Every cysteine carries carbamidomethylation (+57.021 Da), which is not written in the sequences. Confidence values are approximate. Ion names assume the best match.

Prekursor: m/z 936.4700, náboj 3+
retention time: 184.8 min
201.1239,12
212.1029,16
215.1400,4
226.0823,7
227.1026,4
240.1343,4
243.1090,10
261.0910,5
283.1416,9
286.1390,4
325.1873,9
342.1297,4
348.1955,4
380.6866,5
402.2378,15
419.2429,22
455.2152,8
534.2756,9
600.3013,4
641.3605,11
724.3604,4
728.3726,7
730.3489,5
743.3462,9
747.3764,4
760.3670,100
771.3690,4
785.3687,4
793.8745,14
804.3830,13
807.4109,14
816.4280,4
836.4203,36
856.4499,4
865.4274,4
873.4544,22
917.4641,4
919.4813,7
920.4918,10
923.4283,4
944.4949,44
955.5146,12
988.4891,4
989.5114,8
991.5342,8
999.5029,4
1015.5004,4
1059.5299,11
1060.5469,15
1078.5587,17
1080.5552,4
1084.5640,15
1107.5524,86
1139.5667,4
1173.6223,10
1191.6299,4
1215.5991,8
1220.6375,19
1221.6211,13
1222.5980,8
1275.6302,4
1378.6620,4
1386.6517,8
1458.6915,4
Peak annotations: 419.24 = y3 +IMR, 534.28 = y4 +D, 760.37 = y6 +PE, 380.69 = y6^2, 873.45 = y7 +I, 944.49 = y8 +A, 1107.55 = y9 +Y, 1220.64 = y10 +I, 201.12 = b2 +VT, 600.30 = b6, 856.45 = b8 +QK, 955.51 = b9 +V, 1084.56 = b10 +E, 1215.60 = b11 +M, 1458.69 = b13 +EN, 793.87 = b14^2 +Q, 743.35 = y6-17, 785.37 = b14-17^2, 923.43 = b16-17^2, 1015.50 = b18-17^2, 227.10 = internal PE, 243.11 = internal NQ, 261.09 = internal EM, 342.13 = internal PED, 455.22 = internal IPED
Proposed sequence: VTDNGLQKVEMENQIYAIPEDIMR selected as M+1
Confidence: highly likely
Modifications: none | Molecular formula: C120H196N32O41S2 | Theoretical neutral mass: 2805.3677 Da | Intensity explained: 57% | Protein: Hexokinase-2 (HK2, P52789) | Measured neutral mass: 2806.388 Da (M+1 peak) | Order taken from the database: V1-T2, D3-L6, Q7-K8, E12-N13, P19-E20, I22-R24

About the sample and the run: The sample was prepared from Homo sapiens. Conditions of this sample: material: colon mucosa biopsy (sigmoid); clinical group: ulcerative colitis (non-inflamed tissue); method: nanoLC C18, Q Exactive Plus, positive DDA, label-free. The digestion used trypsin. Acquired with HCD fragmentation.